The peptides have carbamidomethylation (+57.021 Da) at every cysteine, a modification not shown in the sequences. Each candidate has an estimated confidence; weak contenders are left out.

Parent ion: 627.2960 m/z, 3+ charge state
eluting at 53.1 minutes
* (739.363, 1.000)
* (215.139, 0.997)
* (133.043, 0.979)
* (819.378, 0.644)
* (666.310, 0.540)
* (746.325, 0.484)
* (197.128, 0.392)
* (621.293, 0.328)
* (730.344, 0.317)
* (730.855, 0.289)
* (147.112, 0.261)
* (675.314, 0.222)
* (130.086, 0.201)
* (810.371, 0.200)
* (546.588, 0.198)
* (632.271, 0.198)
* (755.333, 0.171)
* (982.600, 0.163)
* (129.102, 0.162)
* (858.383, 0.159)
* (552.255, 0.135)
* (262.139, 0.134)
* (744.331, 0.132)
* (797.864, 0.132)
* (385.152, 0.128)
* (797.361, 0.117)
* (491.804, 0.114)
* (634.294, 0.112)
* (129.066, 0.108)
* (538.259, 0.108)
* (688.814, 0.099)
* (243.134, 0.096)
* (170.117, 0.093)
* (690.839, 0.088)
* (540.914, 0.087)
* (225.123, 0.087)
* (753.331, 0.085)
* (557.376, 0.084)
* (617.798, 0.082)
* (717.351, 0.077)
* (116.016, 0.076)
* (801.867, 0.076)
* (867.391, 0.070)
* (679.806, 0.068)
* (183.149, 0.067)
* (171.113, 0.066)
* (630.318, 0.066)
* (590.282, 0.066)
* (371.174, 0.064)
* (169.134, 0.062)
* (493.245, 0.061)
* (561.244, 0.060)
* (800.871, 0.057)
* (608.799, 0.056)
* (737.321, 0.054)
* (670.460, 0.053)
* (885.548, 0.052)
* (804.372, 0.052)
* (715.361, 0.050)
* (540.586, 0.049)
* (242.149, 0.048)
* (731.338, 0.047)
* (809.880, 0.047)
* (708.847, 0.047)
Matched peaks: y1 (147.11) | y2 (262.14) | y11²⁺ (634.29) | y12²⁺ (690.84) | y13²⁺ (739.36) | y13³⁺ (493.25) | y14²⁺ (819.38) | y14³⁺ (546.59) | b2 (243.13) | y1-H2O (129.10) | y1-NH3 (130.09) | y13-NH3²⁺ (730.86) | y14-H2O²⁺ (810.37) | b2-H2O (225.12) | b3-H2O (385.15) | a2 (215.14) | precursor-H2O³⁺ (621.29) | int ICP (371.17) | imm. C(cam) (133.04)
Match: EICPLTVVQSPNELDK plus a calcium ion in place of two protons (+37.947 Da), site not determined
Match confidence: possible
Other contenders: none in contention

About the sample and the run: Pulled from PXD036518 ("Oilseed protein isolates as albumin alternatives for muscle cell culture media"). The sample: organism: Glycine max; material: soybean protein isolate; extract: alkaline extraction, acid precipitation, soluble at pH 7.2, ultrafiltration 3 kDa. Proteolysis: trypsin. For these measurements the instrument was Orbitrap Exploris 480 and fragmentation was done by HCD.